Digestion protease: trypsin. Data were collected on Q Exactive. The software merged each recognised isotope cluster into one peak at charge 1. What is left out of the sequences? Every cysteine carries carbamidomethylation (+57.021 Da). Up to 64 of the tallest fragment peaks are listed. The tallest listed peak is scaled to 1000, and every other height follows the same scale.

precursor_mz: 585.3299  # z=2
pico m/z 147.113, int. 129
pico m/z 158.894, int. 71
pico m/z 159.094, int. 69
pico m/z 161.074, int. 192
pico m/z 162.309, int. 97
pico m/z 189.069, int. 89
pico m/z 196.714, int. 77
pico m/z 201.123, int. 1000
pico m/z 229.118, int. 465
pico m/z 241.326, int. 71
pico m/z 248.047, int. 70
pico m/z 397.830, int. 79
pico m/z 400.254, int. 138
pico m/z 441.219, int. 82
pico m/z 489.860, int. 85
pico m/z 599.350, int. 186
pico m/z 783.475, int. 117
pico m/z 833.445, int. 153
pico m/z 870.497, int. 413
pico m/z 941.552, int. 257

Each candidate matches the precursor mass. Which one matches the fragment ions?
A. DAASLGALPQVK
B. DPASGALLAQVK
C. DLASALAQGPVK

C, namely DLASALAQGPVK.

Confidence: 99%
Peaks accounted for: [(201.12, "a2"), (229.12, "b2"), (870.50, "y9"), (941.55, "y10"), (599.35, "y6"), (400.25, "y4"), (147.11, "y1"), (783.48, "y8")]